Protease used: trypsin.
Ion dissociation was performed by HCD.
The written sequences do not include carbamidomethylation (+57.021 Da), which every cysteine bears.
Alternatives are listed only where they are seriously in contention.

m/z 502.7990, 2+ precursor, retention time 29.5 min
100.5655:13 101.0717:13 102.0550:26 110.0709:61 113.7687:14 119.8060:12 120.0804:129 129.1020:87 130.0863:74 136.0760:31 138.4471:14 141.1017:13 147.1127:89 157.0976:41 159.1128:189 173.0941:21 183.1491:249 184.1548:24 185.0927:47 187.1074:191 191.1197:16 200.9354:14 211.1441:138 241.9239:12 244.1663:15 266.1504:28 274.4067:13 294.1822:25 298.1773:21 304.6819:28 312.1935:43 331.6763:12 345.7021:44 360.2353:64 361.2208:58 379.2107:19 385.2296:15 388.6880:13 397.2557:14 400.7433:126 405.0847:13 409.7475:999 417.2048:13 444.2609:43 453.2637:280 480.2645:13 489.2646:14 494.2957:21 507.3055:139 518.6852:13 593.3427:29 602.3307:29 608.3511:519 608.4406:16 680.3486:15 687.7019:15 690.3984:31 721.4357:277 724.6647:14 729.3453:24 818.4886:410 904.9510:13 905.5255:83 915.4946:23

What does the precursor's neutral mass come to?
The neutral mass is 1003.583 Da, from (m/z − 1.00728) × 2.

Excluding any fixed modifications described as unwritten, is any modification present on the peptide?
Modifications to report: none.

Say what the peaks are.
147.11,y1 +K
360.24,y3 +GR
507.31,y4 +F
608.35,y5 +T
304.68,y5²⁺
721.44,y6 +L
361.22,y6²⁺
818.49,y7 +P
409.75,y7²⁺
905.53,y8 +S
453.26,y8²⁺
187.11,b2 +VS
129.10,y1-H2O
130.09,y1-NH3
400.74,y7-H2O²⁺
444.26,y8-H2O²⁺
266.15,b3-H2O
159.11,a2
157.10,internal-SP-CO
183.15,internal-PL-CO
185.09,internal-SP
211.14,internal-PL
294.18,internal-PLT-H2O
298.18,internal-SPL
312.19,internal-PLT
120.08,imm(F)
184.15,internal-PL-CO isotope

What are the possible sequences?
VSPLTFGRK (0.99)

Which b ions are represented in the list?
b2.

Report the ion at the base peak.
You are looking at y7²⁺ at m/z 409.7475, which corresponds to the last 7 residues (PLTFGRK), charge 2+.